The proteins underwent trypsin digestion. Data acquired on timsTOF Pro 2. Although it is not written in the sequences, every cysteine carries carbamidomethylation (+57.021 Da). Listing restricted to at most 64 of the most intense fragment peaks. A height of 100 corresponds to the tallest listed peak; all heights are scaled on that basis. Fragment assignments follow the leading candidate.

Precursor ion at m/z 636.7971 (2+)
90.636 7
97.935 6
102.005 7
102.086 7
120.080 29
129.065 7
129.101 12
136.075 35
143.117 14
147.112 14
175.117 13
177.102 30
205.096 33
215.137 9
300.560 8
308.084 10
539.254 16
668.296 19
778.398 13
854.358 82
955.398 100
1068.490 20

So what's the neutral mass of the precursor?
The expression (m/z − 1.00728) × 2 evaluates to 1271.580 Da.

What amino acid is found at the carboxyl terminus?
Arginine [R].

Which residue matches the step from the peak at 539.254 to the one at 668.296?
The gap amounts to 129.042; the matching residue is glutamate (E) at residue mass 129.043.

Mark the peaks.
955.398 [y9]; 854.358 [y8]; 136.075 [imm Y]; 205.096 [b2]; 177.102 [a2]; 120.080 [imm F]; 1068.490 [y10]; 668.296 [y6]; 539.254 [y5]; 175.117 [y1]; 215.137 [internal IT]

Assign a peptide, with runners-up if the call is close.
GFITGEEGGYSR
Match confidence: confident, 99%

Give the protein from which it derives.
Eukaryotic translation initiation factor 3 subunit I (GSPATT00003370001, A0DZD4), residues 305 to 316.

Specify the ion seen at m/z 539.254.
The ion observed at m/z 539.254 is y5. It represents the last 5 residues (GGYSR), charge 1+.

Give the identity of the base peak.
m/z: 955.398 | Ion: y9 | Description: the last 9 residues (TGEEGGYSR), charge 1+